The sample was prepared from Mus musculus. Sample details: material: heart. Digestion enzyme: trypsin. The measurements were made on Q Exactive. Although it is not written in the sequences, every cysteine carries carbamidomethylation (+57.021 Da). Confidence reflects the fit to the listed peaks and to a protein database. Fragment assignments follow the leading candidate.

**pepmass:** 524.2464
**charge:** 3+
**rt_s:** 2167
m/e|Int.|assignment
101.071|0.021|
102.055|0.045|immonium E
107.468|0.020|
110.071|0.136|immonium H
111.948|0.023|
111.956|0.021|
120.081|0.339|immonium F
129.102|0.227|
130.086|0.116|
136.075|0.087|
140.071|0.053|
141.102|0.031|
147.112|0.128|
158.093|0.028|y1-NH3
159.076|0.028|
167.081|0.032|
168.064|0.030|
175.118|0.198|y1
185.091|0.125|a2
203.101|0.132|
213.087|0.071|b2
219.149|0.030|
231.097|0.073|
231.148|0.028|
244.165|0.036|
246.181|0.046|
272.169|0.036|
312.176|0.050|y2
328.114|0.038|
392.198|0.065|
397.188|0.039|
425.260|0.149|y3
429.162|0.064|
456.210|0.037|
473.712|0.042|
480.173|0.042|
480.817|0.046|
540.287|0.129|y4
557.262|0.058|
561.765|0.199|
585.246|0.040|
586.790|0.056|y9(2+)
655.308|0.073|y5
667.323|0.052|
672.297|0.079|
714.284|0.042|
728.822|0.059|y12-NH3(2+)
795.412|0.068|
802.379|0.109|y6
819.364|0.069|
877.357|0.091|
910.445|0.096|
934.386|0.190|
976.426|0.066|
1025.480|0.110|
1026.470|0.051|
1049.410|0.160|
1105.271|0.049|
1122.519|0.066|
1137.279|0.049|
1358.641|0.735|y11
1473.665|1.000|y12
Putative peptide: PDGERVDFDDIHR
Reliability: 99%
Other candidates: -
PTMs: none
Elemental formula: C66H99N21O24
Calculated mass: 1569.7172 Da
Bond coverage: 9 of 12
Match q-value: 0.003
Protein match: Troponin T, cardiac muscle (Tnnt2, P50752)
Location: 93-105
Precursor neutral mass: 1569.717 Da
Peptide ends: one end was not made by the enzyme